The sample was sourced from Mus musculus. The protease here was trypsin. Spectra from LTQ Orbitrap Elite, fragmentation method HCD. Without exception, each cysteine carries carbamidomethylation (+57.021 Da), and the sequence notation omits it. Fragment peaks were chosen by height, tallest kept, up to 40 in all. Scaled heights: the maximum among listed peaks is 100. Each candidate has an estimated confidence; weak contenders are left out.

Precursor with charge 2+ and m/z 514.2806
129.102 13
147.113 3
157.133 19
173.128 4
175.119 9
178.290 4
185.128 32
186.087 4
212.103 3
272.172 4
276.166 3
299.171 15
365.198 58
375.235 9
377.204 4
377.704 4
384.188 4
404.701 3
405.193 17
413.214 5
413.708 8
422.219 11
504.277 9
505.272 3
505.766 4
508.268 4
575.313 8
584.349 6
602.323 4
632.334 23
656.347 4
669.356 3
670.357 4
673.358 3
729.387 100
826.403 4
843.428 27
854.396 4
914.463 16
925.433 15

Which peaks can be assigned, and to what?
- y1 +R, 175.12
- y2 +T, 276.17
- y3 +V, 375.24
- y4 +E, 504.28
- y5 +A, 575.31
- y6 +G, 632.33
- y7 +P, 729.39
- y7(2+), 365.20
- y8 +N, 843.43
- y8(2+), 422.22
- y9 +A, 914.46
- b2 +IA, 185.13
- b3 +N, 299.17
- y8-NH3, 826.40
- y8-H2O(2+), 413.21
- y8-NH3(2+), 413.71
- a2, 157.13
- p-H2O(2+), 505.27
- p-NH3(2+), 505.77
- int. AN, 186.09
- int. NP, 212.10

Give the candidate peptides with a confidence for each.
#1 IANPGAEVTR (99%)

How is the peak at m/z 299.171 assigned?
The ion at m/z 299.171 is b3, corresponding to the first 3 residues (IAN), charge 1+.

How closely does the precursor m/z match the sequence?
The calculated m/z comes out at 514.2802, for an error of +0.8 ppm.